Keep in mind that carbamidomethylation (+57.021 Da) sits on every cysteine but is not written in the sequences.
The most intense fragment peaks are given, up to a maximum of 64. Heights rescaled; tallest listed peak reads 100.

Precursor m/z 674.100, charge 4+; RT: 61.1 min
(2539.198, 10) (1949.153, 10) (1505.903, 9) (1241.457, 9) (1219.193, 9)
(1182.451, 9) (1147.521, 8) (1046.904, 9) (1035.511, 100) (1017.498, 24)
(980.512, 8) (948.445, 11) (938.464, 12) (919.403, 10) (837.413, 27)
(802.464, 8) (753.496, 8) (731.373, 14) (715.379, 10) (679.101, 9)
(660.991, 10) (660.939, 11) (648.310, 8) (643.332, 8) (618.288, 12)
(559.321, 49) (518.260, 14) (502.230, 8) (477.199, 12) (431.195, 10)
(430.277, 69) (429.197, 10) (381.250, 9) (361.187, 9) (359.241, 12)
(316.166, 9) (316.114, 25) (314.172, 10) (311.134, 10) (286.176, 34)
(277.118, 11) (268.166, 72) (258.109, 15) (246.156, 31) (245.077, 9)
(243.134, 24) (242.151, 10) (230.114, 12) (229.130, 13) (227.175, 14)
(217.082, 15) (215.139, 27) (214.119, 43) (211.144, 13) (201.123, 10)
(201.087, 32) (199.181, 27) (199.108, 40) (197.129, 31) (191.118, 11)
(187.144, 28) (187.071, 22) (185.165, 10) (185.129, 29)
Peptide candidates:
1. AAAFEGALTDAELLATLPTYDEAIAR, strong, 90%
PTMs: none; Monoisotopic mass: 2692.3596 Da; Intensity explained: 52%; Cleavages seen: 12 of 25; Source protein: Large ribosomal subunit protein uL10 (rplJ, A0A191W0Z5); Position in protein: 110-135; Taxon: Vibrio anguillarum; Neutral mass: 2692.371 Da; Order not fixed by the main ion series: E5-A7, T9-E12, L13-L17, Y20-D21, A25-R26
Matched peaks: 1035.511 (y9), 268.166 (int ALT-18), 430.277 (y4), 559.321 (y5), 214.119 (b3), 286.176 (int ALT), 246.156 (y2), 837.413 (y7), 316.114 (int DAE), 1017.498 (y9-18), 258.109 (int EGA), 731.373 (b8), 518.260 (y9^2), 229.130 (y2-17), 618.288 (b7), 938.464 (y8), 477.199 (int PTYD), 359.241 (y3), 429.197 (int DAEL), 314.172 (int AEL), 242.151 (int GAL), 361.187 (b4), 1147.521 (b12)

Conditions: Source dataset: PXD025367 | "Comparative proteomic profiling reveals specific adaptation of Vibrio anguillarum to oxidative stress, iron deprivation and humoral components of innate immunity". The sample originates from Vibrio anguillarum. The digestion used trypsin. The fragmentation method was HCD, and the measurements were made on Q Exactive.